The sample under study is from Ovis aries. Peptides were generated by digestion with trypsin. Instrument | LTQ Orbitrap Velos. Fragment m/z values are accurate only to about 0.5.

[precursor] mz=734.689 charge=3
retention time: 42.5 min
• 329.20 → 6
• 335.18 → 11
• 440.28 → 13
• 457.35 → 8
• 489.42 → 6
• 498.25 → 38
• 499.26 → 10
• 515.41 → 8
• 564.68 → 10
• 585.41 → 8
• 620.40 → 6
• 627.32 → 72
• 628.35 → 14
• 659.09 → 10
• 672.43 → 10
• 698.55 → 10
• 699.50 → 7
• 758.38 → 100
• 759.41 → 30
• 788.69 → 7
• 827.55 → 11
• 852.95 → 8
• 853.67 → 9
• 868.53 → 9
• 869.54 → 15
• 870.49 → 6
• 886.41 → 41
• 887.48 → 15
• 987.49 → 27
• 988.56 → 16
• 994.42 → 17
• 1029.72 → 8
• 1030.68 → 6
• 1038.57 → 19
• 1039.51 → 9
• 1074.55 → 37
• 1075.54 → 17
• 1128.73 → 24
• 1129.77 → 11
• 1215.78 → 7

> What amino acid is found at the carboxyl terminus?
R, that is, arginine.

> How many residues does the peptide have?
18 residues long.

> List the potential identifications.
SKIQKLESDVSTQMEYC[+57.0215]R 0.99

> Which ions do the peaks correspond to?
329.20: b3
335.18: y2
440.28: b4-NH3
457.35: b4
498.25: y3
499.26: y3 iso1
515.41: b9²⁺
585.41: b5
627.32: y4
628.35: y4 iso1
659.09: b12²⁺
698.55: b6
758.38: y5
759.41: y5 iso1
788.69: b14²⁺
827.55: b7
852.95: b15²⁺
886.41: y6
887.48: y6 iso1
987.49: y7
988.56: y7 iso1
994.42: y16²⁺
1029.72: b9
1074.55: y8
1075.54: y8 iso1
1128.73: b10
1129.77: b10 iso1
1215.78: b11

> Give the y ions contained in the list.
y2, y3, y4, y5, y6, y7, y8 and y16.